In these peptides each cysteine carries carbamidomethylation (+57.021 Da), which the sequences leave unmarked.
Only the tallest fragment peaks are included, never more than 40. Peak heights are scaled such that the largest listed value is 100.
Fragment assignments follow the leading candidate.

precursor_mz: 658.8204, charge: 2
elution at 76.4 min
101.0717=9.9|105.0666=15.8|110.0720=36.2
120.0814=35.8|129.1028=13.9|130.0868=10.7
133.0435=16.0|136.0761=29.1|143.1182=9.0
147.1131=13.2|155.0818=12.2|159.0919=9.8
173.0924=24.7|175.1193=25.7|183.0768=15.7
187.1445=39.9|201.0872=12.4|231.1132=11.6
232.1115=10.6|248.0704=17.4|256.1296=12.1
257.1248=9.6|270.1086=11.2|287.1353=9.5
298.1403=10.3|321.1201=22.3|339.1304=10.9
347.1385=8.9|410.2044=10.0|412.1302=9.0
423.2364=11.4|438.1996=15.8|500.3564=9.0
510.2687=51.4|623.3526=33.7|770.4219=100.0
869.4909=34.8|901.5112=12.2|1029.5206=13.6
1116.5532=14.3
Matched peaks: 175.12 -> y1 +R | 423.24 -> y3 +FT | 510.27 -> y4 +S | 623.35 -> y5 +L | 770.42 -> y6 +F | 869.49 -> y7 +V | 1029.52 -> y8 +C | 1116.55 -> y9 +S | 201.09 -> b2 +EA | 183.08 -> b2-H2O | 270.11 -> b3-H2O | 173.09 -> a2 | 248.07 -> internal-SC | 347.14 -> internal-SCV | 120.08 -> imm F | 133.04 -> imm C(cam)
What it could be:
1. EASCVFLSFTR, almost certain, 99%
Mods: only the fixed ones; Formula: C58H89N15O18S; Error: +2.4 ppm; Source protein: Ferric-chelate reductase 1 (FRRS1, Q6ZNA5); Protein positions: 216-226; Observed mass: 1315.626 Da

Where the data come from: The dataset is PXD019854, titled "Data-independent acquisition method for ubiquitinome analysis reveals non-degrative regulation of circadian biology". In terms of species, the sample is from Homo sapiens. Sample details: strain: U2OS; material: cells; treatment: MG132 (proteasome inhibitor); dose: 10 µM; time: 4 h; medium: DMEM with 10% fetal bovine serum; extract: diGly (K-ε-GG) antibody enrichment; fraction: pool P2. Proteins were proteolysed with trypsin. Acquisition: HCD on Q Exactive.